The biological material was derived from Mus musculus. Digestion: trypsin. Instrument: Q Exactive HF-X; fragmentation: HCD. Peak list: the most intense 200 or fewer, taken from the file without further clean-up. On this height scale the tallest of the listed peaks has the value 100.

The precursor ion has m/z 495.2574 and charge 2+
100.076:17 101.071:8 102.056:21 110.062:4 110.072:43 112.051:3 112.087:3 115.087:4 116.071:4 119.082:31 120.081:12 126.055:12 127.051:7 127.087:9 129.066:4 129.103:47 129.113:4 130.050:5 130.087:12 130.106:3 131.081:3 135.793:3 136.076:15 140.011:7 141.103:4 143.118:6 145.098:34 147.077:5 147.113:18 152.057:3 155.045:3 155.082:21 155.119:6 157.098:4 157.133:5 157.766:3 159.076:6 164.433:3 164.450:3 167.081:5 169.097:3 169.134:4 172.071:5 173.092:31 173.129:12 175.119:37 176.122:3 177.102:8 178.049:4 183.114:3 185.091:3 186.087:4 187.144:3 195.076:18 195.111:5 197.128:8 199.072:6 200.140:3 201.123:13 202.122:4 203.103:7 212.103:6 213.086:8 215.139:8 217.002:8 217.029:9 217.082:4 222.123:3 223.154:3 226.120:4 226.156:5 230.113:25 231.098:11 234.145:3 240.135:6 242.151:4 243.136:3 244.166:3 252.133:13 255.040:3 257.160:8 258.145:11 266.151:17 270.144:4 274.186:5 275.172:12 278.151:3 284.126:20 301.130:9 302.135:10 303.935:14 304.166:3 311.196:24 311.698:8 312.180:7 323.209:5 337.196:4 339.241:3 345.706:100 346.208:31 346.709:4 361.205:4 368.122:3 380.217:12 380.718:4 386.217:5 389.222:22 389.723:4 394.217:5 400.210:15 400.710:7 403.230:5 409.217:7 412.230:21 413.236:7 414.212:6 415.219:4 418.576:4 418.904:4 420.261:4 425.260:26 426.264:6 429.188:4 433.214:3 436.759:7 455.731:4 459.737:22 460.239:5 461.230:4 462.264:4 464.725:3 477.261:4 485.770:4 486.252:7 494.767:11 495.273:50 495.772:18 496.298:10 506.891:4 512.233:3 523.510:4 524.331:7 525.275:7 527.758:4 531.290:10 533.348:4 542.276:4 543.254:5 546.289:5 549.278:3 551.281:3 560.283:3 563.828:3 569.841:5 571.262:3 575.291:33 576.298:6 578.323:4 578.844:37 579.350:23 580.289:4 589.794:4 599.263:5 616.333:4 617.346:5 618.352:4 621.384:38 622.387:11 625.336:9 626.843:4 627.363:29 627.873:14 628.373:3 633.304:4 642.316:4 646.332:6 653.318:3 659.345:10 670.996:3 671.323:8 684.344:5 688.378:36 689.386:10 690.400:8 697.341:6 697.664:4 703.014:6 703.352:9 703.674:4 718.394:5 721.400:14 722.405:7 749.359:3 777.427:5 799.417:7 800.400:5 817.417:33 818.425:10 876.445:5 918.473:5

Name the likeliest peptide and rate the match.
{"ATELYHQK": "firm, 99%"}

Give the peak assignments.
  101.071 immonium Q
  102.056 immonium E
  110.072 immonium H
  129.103 y1-H2O
  130.087 y1-NH3
  136.076 immonium Y
  145.098 a2
  147.113 y1
  155.082 b2-H2O
  173.092 b2
  257.160 y2-H2O
  258.145 y2-NH3
  275.172 y2
  284.126 b3-H2O
  302.135 b3
  394.217 y3-H2O
  400.210 y6-H2O++
  400.710 y6-H2O++ 13C
  409.217 y6++
  412.230 y3
  413.236 y3 13C
  414.212 int(LYH)
  415.219 int(LYH) 13C
  429.188 int(YHQ)
  459.737 y7++
  460.239 y7++ 13C
  486.252 precursor-H2O++
  542.276 int(LYHQ)
  543.254 int(ELYH)
  575.291 y4
  576.298 y4 13C
  688.378 y5
  689.386 y5 13C
  799.417 y6-H2O
  800.400 y6-NH3
  817.417 y6
  818.425 y6 13C
  918.473 y7

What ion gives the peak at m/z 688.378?
The ion at m/z 688.378 is y5, corresponding to the last 5 residues (LYHQK), charge 1+.

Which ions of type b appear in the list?
b2 and b3.

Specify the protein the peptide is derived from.
Glutamine--fructose-6-phosphate aminotransferase [isomerizing] 1 (Gfpt1, P47856), residues 547 to 554.

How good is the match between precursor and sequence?
The deviation from the calculated m/z of 495.2562 is +2.5 ppm.